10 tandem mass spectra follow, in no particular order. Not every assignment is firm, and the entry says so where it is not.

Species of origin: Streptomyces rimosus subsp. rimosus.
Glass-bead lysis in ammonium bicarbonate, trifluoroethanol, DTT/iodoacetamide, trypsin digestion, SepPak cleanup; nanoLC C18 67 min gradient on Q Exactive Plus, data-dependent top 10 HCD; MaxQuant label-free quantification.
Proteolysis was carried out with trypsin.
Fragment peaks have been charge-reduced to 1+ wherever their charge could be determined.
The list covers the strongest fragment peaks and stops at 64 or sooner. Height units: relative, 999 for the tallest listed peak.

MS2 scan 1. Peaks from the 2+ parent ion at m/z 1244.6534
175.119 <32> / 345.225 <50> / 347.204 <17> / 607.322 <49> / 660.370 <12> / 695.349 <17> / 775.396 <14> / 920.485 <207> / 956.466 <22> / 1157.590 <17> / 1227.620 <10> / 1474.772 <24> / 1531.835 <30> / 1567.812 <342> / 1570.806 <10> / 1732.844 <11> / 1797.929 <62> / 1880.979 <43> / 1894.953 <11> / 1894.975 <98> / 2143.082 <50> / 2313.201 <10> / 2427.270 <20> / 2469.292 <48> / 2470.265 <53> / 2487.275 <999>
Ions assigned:
175.119 → y1
345.225 → y3
607.322 → y5
956.466 → y8
1531.835 → b15
1880.979 → b18
2143.082 → b20
2313.201 → b22
Top candidate: ALAVAYVHGLGPRPEHPDFDAVR at M+1
P(correct): 0.60

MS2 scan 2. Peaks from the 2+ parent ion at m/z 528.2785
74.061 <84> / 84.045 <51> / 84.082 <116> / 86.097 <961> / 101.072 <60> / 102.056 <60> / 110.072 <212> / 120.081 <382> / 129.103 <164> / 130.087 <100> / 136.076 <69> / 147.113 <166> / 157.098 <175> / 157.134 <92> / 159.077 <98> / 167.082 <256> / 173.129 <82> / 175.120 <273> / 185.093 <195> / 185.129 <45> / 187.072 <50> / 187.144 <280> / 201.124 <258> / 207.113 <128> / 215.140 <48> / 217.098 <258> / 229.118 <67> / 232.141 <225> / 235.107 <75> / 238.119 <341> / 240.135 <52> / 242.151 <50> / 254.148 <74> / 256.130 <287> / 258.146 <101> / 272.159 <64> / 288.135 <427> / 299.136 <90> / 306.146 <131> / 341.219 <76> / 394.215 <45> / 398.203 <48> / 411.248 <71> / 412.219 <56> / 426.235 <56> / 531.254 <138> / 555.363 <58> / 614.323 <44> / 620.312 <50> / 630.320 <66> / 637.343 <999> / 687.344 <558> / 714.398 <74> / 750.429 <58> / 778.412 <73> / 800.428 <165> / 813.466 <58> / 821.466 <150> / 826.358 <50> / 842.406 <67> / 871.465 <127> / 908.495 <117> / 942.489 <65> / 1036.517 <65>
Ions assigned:
175.120 → y1
232.141 → y2
531.254 → y5
630.320 → y6
687.344 → y7
800.428 → y8
871.465 → y9
185.093 → b2
256.130 → b3
426.235 → b5
167.082 → b2-H2O
238.119 → b3-H2O
157.098 → a2
242.151 → AIG internal
254.148 → SAI-H2O internal
272.159 → SAI internal
341.219 → AIGV internal
86.097 → L/I immonium
Top candidate: (+26.02)-ASAIGVSPDGR
P(correct): 0.80

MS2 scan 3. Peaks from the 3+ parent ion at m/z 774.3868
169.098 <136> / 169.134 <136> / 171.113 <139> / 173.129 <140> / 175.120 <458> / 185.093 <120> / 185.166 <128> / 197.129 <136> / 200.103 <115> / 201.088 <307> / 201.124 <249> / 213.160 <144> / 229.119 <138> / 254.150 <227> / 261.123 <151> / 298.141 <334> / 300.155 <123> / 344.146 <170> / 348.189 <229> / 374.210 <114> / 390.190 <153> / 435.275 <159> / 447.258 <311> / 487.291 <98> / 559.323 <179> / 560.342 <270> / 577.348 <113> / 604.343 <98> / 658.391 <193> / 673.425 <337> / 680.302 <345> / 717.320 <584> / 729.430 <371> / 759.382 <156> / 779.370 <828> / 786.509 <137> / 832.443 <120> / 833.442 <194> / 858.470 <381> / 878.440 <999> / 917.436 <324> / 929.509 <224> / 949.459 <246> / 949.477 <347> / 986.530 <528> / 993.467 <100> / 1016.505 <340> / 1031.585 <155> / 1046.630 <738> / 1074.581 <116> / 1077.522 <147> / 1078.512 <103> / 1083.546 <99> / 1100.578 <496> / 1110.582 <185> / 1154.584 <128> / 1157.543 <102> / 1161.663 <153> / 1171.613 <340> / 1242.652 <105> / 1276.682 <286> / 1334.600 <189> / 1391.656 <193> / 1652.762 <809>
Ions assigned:
175.120 → y1
559.323 → y5
658.391 → y6
729.430 → y7
858.470 → y8
929.509 → y9
986.530 → y10
1100.578 → y11
1171.613 → y12
1242.652 → y13
680.302 → b6
779.370 → b7
390.190 → b7++
878.440 → b8
949.477 → b9
1078.512 → b10
1391.656 → b14
1083.546 → y11-NH3
1154.584 → y12-NH3
171.113 → VA internal
200.103 → AQ internal
201.088 → AE internal
201.124 → DI-CO internal
229.119 → DI internal
300.155 → VAE internal
344.146 → DID internal
Top candidate: HAQDIDVVAEAANGAEAVELAAR at M+1
P(correct): 0.99

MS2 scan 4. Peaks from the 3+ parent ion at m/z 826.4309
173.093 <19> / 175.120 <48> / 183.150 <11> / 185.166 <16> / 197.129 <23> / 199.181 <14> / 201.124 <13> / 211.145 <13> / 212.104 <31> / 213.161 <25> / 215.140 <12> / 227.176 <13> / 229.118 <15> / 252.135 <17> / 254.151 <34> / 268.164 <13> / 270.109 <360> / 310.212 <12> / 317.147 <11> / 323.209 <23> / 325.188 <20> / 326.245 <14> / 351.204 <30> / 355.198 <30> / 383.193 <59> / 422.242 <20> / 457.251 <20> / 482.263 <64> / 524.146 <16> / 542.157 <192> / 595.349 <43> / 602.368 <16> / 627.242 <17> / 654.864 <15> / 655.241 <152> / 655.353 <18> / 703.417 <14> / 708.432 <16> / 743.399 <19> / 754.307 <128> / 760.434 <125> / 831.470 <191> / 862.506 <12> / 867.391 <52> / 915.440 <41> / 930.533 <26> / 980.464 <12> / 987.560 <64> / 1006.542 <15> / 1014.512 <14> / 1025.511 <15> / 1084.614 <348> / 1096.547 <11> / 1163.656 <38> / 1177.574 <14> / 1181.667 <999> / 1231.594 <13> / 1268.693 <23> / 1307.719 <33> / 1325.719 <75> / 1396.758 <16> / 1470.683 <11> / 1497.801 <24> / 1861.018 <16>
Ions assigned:
175.120 → y1
602.368 → y5
703.417 → y6
760.434 → y7
831.470 → y8
930.533 → y9
987.560 → y10
1084.614 → y11
1181.667 → y12
1268.693 → y13
1325.719 → y14
1396.758 → y15
1497.801 → y16
542.157 → b5
655.241 → b6
754.307 → b7
867.391 → b8
743.399 → y7-NH3
1163.656 → y12-H2O
1307.719 → y14-H2O
524.146 → b5-H2O
627.242 → a6
173.093 → TA internal
185.166 → IV-CO internal
197.129 → IT-H2O internal
199.181 → II-CO internal
201.124 → DI-CO internal
213.161 → IV internal
215.140 → IT internal
227.176 → II internal
229.118 → DI internal
252.135 → PPG internal
254.151 → PGV internal
270.109 → PGD internal
317.147 → TTN internal
325.188 → PGVA internal
326.245 → IVI internal
351.204 → PPGV internal
383.193 → PGDI internal
422.242 → PPGVA internal
482.263 → PGDIV internal
595.349 → PGDIVI internal
Top candidate: C(+39.99)EPGDIVIITAGSPPGVAGTTNLVR
P(correct): 0.70

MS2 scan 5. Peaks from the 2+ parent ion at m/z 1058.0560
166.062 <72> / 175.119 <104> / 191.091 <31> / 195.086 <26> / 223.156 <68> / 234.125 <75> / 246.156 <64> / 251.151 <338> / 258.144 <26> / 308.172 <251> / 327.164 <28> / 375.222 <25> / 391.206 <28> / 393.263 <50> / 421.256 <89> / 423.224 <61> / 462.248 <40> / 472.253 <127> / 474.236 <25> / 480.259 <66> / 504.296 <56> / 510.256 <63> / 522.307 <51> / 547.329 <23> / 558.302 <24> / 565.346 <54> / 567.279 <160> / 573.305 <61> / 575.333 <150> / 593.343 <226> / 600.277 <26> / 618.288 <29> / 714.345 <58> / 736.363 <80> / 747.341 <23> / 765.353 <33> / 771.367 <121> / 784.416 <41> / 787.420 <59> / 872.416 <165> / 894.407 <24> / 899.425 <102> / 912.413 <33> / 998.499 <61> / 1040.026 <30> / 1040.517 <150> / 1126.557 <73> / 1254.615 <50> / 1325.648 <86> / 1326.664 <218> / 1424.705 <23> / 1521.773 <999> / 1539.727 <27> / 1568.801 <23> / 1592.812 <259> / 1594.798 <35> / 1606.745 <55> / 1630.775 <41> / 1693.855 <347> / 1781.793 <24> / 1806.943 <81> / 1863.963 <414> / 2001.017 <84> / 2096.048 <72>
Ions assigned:
175.119 → y1
246.156 → y2
472.253 → y4
573.305 → y5
736.363 → y6
899.425 → y7
998.499 → y8
1126.557 → y9
1254.615 → y10
1325.648 → y11
1424.705 → y12
1521.773 → y13
1592.812 → y14
1693.855 → y15
1806.943 → y16
1863.963 → y17
2001.017 → y18
251.151 → b2
308.172 → b3
421.256 → b4
522.307 → b5
593.343 → b6
504.296 → b5-H2O
575.333 → b6-H2O
223.156 → a2
393.263 → a4
565.346 → a6
195.086 → HG internal
Top candidate: LHGLTAPVAQQVYYTPEAR at M+1
P(correct): 0.99

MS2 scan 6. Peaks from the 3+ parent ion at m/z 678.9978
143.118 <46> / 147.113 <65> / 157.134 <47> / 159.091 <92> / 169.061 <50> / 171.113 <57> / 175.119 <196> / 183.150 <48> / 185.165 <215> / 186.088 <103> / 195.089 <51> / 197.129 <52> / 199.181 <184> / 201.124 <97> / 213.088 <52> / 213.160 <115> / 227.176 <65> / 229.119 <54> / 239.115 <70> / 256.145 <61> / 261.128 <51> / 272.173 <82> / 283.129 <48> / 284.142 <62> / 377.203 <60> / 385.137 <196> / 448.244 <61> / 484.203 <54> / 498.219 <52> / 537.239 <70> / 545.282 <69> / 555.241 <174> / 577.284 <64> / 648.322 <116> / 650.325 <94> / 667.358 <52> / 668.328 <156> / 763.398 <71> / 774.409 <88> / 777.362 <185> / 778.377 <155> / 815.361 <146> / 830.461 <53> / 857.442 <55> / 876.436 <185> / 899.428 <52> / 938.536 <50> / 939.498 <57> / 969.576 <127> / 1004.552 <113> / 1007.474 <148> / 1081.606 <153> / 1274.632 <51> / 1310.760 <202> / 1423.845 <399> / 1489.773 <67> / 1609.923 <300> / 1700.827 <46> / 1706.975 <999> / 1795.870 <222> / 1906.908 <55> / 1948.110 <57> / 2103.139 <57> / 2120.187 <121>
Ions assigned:
147.113 → y1
377.203 → y3
448.244 → y4
577.284 → y5
648.322 → y6
777.362 → y7
876.436 → y8
1007.474 → y9
213.160 → b2
1274.632 → y12-CH4SO
185.165 → a2
Top candidate: VLPDGDVAIM(+15.99)MVEAEATEK at M+1
P(correct): 0.95

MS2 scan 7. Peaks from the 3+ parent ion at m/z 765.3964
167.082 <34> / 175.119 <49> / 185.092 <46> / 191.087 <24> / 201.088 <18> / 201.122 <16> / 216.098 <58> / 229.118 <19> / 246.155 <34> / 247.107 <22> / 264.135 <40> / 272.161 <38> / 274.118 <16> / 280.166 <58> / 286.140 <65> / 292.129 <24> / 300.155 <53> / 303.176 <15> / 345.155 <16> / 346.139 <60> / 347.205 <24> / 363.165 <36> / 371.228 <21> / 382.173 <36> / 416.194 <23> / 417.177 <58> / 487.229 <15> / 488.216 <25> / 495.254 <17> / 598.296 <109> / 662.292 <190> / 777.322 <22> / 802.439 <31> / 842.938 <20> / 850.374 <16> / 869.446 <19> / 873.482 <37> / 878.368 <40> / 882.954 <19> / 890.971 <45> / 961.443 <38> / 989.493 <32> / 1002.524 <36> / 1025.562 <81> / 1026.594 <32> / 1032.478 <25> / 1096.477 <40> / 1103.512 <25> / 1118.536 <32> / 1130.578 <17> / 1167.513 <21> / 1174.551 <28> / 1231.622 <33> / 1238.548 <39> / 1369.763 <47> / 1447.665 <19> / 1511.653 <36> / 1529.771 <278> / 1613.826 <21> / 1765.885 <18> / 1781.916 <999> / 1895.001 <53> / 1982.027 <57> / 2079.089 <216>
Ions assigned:
175.119 → y1
347.205 → y3
873.482 → y8
1369.763 → y13
1613.826 → y15
842.938 → y16++
1781.916 → y17
1895.001 → y18
1982.027 → y19
2079.089 → y20
216.098 → b2
882.954 → y17-NH3++
382.173 → b4-H2O
495.254 → b5-H2O
167.082 → PS-H2O internal
185.092 → PS internal
201.088 → AE internal
201.122 → SI internal
Top candidate: TNPSIPAEN(+0.98)SVGRPTPITNATR
P(correct): 0.85

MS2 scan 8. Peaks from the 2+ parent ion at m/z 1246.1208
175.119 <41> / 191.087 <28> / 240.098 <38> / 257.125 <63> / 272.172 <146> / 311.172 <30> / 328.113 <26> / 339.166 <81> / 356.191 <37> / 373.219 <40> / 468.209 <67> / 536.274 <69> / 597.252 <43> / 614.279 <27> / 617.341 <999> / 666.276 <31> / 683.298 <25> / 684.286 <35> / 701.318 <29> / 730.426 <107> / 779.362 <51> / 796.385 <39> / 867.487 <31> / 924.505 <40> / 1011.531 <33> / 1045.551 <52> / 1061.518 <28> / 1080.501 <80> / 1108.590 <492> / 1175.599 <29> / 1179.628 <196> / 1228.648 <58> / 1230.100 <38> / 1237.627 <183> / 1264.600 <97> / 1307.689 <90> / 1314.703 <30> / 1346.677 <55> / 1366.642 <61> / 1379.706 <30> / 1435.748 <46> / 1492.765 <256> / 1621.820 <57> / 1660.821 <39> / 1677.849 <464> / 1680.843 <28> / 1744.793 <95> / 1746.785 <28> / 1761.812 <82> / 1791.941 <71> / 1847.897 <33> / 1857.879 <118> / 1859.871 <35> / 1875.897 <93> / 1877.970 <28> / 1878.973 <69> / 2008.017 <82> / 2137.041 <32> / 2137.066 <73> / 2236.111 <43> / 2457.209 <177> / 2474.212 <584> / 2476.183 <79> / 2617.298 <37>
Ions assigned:
175.119 → y1
272.172 → y2
373.219 → y3
617.341 → y5
730.426 → y6
867.487 → y7
924.505 → y8
1011.531 → y9
1108.590 → y10
1179.628 → y11
1307.689 → y12
1435.748 → y13
1492.765 → y14
1677.849 → y16
1877.970 → y18
257.125 → b2
356.191 → b3
614.279 → b5
1761.812 → b17
1660.821 → y16-NH3
240.098 → b2-NH3
339.166 → b3-NH3
468.209 → b4-NH3
597.252 → b5-NH3
683.298 → b6-H2O
684.286 → b6-NH3
796.385 → b7-H2O
1744.793 → b17-NH3
1857.879 → b18-NH3
Top candidate: QQVEESIGQGQQAPSGHIPFTPR
P(correct): 0.75

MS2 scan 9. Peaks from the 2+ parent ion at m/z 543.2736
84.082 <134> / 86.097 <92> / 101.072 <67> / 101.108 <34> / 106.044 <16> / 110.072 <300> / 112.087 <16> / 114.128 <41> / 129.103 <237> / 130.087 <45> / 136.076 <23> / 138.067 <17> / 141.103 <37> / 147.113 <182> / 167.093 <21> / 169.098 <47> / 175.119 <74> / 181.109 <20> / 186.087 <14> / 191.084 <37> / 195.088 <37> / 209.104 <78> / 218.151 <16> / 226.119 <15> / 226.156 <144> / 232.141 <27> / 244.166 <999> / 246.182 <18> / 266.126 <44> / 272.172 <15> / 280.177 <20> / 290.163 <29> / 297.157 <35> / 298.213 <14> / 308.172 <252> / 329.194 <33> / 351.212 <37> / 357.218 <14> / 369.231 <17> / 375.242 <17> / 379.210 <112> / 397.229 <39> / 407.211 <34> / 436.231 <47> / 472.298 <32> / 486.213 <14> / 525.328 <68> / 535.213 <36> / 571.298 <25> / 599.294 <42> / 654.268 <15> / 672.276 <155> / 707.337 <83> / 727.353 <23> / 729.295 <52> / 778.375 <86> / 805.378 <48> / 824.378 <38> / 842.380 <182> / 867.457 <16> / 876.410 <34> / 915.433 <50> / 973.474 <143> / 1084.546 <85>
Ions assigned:
147.113 → y1
244.166 → y2
707.337 → y7
778.375 → y8
915.433 → y9
308.172 → b3
379.210 → b4
436.231 → b5
599.294 → b6
727.353 → b8
842.380 → b9
129.103 → y1-H2O
130.087 → y1-NH3
226.156 → y2-H2O
290.163 → b3-H2O
280.177 → a3
351.212 → a4
571.298 → a6
167.093 → GH-CO internal
181.109 → HA-CO internal
195.088 → GH internal
209.104 → HA internal
266.126 → GHA internal
84.082 → K-NH3 immonium
86.097 → L/I immonium
101.108 → K immonium
110.072 → H immonium
136.076 → Y immonium
Top candidate: LGHAGYGADPK
P(correct): 0.99

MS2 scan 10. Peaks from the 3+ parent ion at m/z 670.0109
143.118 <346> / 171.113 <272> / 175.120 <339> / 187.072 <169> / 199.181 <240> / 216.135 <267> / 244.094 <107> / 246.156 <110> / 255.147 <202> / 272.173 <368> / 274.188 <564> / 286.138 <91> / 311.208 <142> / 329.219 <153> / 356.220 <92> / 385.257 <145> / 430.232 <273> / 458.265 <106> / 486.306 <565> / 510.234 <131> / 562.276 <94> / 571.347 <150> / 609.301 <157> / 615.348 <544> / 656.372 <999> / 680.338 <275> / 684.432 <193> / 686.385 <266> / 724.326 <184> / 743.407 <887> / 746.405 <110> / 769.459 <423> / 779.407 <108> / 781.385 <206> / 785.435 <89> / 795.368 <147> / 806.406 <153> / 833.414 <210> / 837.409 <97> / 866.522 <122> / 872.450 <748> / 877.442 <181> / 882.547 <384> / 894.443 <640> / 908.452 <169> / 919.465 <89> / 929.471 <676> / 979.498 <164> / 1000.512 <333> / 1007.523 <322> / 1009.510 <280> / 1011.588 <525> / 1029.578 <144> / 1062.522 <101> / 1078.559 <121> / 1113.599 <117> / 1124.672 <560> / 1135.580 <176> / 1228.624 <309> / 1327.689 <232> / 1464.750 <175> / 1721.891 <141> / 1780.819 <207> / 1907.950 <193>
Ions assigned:
175.120 → y1
272.173 → y2
385.257 → y3
486.306 → y4
615.348 → y5
686.385 → y6
743.407 → y7
872.450 → y8
929.471 → y9
1000.512 → y10
1113.599 → y11
1228.624 → y12
1327.689 → y13
1464.750 → y14
1721.891 → y17
1907.950 → y19
171.113 → b2
286.138 → b3
680.338 → b7
779.407 → b8
894.443 → b9
1007.523 → b10
1078.559 → b11
1135.580 → b12
255.147 → y2-NH3
143.118 → a2
187.072 → AD internal
244.094 → GEG internal
Top candidate: VADSGLHVDIAGEGAETLPR at M+1
P(correct): 0.99